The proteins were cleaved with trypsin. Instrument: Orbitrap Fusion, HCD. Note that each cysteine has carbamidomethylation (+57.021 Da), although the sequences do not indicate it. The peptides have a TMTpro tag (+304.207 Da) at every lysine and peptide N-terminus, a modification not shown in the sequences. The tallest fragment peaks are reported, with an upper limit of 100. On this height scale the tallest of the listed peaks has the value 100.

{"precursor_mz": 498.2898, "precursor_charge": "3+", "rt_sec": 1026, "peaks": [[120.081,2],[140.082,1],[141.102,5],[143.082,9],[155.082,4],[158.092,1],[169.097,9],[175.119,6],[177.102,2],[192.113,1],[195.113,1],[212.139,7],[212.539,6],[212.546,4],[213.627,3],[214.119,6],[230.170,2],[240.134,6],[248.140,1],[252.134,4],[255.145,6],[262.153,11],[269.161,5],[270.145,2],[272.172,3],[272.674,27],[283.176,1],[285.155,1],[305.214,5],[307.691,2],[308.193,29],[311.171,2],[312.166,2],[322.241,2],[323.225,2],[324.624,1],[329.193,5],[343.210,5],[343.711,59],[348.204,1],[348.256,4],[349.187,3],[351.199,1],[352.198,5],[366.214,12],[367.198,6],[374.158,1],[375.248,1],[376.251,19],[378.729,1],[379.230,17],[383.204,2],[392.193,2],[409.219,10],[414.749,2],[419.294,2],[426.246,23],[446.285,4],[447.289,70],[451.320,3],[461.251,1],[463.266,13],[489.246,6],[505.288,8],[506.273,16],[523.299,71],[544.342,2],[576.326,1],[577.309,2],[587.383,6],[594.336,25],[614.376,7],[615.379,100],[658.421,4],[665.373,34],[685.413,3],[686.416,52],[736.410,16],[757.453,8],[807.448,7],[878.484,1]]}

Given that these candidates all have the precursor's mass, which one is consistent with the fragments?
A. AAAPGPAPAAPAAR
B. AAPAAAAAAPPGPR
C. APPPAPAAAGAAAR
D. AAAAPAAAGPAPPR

B, AAPAAAAAAPPGPR. Matched b and y ion counts: 5 for A, 18 for B, 2 for C and 11 for D.

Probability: 0.99
Identified fragments: 615.379 [b4], 523.299 [y5], 447.289 [b2], 686.416 [b5], 665.373 [y7], 594.336 [y6], 426.246 [y4], 376.251 [b1], 736.410 [y8], 506.273 [y5-NH3], 262.153 [y5²⁺], 409.219 [y4-NH3], 143.082 [AA internal], 169.097 [AP internal], 757.453 [b6], 807.448 [y9], 587.383 [a4], 214.119 [AAA internal], 240.134 [APA internal], 255.145 [y2-NH3], 175.119 [y1], 141.102 [AP-CO internal], 329.193 [y3], 305.214 [cleaved tag], 658.421 [a5], 155.082 [PG internal], 348.256 [a1], 252.134 [PPG internal], 272.172 [y2], 349.187 [PPGP internal], 213.627 [y4²⁺], 419.294 [a2], 577.309 [y6-NH3], 312.166 [y3-NH3], 544.342 [b3], 311.171 [APAA internal], 195.113 [PP internal], 878.484 [y10], 158.092 [y1-NH3], 285.155 [AAAA internal]